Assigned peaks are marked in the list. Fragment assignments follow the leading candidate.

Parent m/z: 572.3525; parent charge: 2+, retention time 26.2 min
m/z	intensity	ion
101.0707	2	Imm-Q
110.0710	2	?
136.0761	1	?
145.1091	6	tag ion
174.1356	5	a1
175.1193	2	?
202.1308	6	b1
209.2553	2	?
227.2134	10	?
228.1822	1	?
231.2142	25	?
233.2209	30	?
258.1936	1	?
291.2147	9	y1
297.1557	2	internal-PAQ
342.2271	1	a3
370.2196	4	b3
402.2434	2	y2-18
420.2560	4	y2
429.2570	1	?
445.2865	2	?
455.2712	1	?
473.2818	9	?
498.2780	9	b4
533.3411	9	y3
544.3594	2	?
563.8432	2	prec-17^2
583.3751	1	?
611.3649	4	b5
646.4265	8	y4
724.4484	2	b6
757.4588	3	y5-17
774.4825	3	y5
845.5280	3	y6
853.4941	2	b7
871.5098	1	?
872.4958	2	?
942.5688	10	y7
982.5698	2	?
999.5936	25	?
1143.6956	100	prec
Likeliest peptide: [+144.1021]-GPAQILEK[+144.1021], probability 99%
PTMs: an iTRAQ 4-plex tag on the N-terminus and an iTRAQ 4-plex tag on K8
Chemical formula: C46[13C]6H90N12[15N]2O14
Calculated monoisotopic mass: 1142.6903 Da
Error: +0.1 ppm
Intensity explained: 62%
Bond coverage: 7 of 7
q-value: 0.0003
Order not fixed by the main ion series: none

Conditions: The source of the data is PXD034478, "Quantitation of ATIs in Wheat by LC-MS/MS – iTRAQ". Organisms in this study: Triticum aestivum and Triticum turgidum subsp. durum. Amylase/trypsin inhibitors (ATIs) were silenced in common wheat (Bobwhite, by RNAi) and durum wheat (Svevo, by CRISPR-Cas9 editing), and controls and silenced lines were compared by several LC-MS/MS quantitation approaches. In this iTRAQ dataset each durum or common wheat repetition combined the control cultivar (two channels) and one silenced line (two channels) in a 4-plex, fractionated into 12 high-pH fractions. Conditions of this sample: material: wholemeal flour (grain); extract: total extractable protein (50% 1-propanol, Tris-HCl, DTT), tryptic peptides; itraq mix: control cultivar (114, 116) and ATI-silenced line (115, 117). Protein cleavage by trypsin. Instrument of acquisition: Q Exactive HF.